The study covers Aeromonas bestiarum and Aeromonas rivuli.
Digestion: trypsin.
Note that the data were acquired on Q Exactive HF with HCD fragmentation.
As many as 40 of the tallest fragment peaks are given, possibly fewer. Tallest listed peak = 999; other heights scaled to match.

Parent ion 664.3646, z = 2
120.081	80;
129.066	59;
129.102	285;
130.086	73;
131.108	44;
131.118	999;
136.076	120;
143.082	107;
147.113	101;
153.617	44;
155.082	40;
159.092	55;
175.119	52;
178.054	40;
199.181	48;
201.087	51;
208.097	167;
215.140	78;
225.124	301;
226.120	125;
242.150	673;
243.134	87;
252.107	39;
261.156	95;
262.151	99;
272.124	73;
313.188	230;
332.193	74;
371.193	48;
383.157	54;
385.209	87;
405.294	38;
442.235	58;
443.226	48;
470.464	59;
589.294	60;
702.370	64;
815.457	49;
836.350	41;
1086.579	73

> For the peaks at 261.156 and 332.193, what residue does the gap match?
Gap: 71.037 | Match: alanine (A) | Residue mass: 71.037

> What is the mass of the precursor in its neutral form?
Evaluating 2 × (m/z − 1.00728) gives 1326.715 Da.

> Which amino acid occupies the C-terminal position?
Lysine, i.e. K.

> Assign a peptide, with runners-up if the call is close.
  LQAAEIIEQANK (prob. 99%)

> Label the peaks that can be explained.
  147.11 y1
  261.16 y2
  332.19 y3
  589.29 y5
  815.46 y7
  1086.58 y10
  242.15 b2
  313.19 b3
  129.10 y1-H2O
  130.09 y1-NH3
  443.23 y4-NH3
  225.12 b2-NH3
  272.12 internal AAE
  371.19 internal IEQ
  385.21 internal AAEI